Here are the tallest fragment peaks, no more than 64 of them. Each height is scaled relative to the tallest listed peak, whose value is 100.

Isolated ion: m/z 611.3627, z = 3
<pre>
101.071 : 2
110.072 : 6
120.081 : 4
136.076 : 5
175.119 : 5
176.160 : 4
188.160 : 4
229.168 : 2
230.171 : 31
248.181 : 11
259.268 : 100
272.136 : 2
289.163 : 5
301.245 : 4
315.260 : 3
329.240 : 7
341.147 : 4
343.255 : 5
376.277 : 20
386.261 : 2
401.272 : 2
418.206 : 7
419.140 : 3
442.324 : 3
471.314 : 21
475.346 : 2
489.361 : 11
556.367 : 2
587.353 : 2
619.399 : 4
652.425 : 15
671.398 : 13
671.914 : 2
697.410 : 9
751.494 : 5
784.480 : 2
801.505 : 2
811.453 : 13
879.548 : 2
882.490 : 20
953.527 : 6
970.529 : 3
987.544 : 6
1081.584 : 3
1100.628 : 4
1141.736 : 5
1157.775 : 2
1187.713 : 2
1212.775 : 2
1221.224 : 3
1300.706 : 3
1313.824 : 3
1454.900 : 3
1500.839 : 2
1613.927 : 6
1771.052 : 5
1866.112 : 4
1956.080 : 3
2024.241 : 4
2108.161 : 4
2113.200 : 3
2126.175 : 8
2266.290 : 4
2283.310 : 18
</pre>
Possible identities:
  (tmt)-LQPENAAQVYLK(tmt) (confidence 0.99)
Modifications: a TMT 6/10/11-plex tag on the N-terminus and a TMT 6/10/11-plex tag on K12 | Theoretical neutral mass: 1831.0609 Da | Matched intensity: 37% | Cleavages seen: 10 of 11 | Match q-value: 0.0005 | From protein: Probable cysteine synthase (ytkP, O34476) | Residues: 23-34 | Order not shown by the fragments: P3-E4
Peak annotations:
m/z 376.28: y1
m/z 489.36: y2
m/z 652.43: y3
m/z 751.49: y4
m/z 879.55: y5
m/z 343.26: b1
m/z 471.31: b2
m/z 697.41: b4
m/z 811.45: b5
m/z 882.49: b6
m/z 953.53: b7
m/z 1081.58: b8
m/z 315.26: a1
m/z 341.15: int. PEN
m/z 101.07: Imm-Q
m/z 136.08: Imm-Y
m/z 230.17: intact tag
Looks chimeric with: (tmt)-VINDLK(tmt)AELPK(tmt)DENR (4+, m/z 611.11): y1 175.12, y2 289.16, y3 418.21, b2 442.32, b3 556.37, b4 671.40, b5 784.48, y6 987.54, y7 1100.63, b6 1141.74, b7 1212.78, y9 1300.71, b9 1454.90, y11 1771.05, b12 2024.24, y14 2113.20

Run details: Biological source: Bacillus subtilis PY79. Cleavage enzyme: trypsin. Acquired on Orbitrap Fusion.